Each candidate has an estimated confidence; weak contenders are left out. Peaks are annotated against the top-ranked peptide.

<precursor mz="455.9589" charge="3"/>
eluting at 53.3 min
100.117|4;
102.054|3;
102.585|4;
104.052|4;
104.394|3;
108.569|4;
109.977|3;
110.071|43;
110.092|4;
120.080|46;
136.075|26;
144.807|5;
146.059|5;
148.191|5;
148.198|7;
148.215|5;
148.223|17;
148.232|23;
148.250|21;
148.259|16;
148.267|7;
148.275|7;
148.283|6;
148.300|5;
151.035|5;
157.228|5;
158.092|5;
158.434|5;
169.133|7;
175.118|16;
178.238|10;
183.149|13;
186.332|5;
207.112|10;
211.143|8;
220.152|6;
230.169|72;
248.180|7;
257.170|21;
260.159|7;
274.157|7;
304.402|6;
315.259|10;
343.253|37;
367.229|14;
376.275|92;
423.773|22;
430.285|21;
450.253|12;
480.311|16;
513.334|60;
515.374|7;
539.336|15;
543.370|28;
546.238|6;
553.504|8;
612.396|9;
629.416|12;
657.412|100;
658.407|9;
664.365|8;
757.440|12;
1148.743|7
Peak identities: 376.28 y1, 513.33 y2, 257.17 y2^2, 612.40 y3, 343.25 b1, 430.29 b2, 543.37 b3, 657.41 b4, 315.26 a1, 515.37 a3, 629.42 a4, 110.07 H immonium, 230.17 tag ion, 658.41 b4 isotope
Plausible peptides:
1. (tmt)-ISLNPVHK(tmt), probability 99%
Modified residues: a TMT 6/10/11-plex tag on the N-terminus and a TMT 6/10/11-plex tag on K8
Backbone bonds with an ion: 7 of 7
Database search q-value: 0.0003
Observed mass: 1364.855 Da

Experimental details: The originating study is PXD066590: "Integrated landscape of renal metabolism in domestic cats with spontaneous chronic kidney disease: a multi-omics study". The biological material was derived from Felis catus. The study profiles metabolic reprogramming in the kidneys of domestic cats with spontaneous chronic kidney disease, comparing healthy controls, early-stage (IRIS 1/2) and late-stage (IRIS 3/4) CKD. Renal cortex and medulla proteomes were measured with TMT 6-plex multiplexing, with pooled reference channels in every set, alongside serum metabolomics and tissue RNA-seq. Recorded for this sample: material: kidney cortex. Enzyme used for proteolysis: trypsin. MS/MS acquired on Orbitrap Fusion Lumos.